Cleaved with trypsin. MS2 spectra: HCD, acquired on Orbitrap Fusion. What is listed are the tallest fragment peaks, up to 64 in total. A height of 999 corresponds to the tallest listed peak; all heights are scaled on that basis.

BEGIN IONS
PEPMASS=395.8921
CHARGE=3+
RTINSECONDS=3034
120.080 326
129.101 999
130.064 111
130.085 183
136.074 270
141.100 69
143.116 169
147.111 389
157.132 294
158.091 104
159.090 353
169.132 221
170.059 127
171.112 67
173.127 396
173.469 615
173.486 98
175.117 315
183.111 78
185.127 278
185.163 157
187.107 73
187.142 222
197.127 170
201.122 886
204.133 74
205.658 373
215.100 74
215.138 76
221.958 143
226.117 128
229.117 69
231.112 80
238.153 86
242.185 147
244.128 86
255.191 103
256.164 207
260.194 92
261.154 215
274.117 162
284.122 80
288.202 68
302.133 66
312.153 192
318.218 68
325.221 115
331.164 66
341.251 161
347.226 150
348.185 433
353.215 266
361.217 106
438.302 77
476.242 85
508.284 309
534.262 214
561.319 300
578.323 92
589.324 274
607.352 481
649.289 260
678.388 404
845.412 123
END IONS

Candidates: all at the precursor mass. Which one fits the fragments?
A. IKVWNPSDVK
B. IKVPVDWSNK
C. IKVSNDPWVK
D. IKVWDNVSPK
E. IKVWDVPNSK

B, i.e. IKVPVDWSNK. b and y ions matched in the spectrum: 4 for A, 9 for B, 4 for C, 4 for D and 5 for E.

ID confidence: very high
Explained peaks:
129.101: y1-H2O
348.185: y3
147.111: y1
159.090: Imm-W
649.289: y5
261.154: y2
534.262: y4
312.153: int. PVD
130.085: y1-NH3
341.251: b3
242.185: b2
845.412: y7
325.221: int. KVP
244.128: y2-NH3
438.302: b4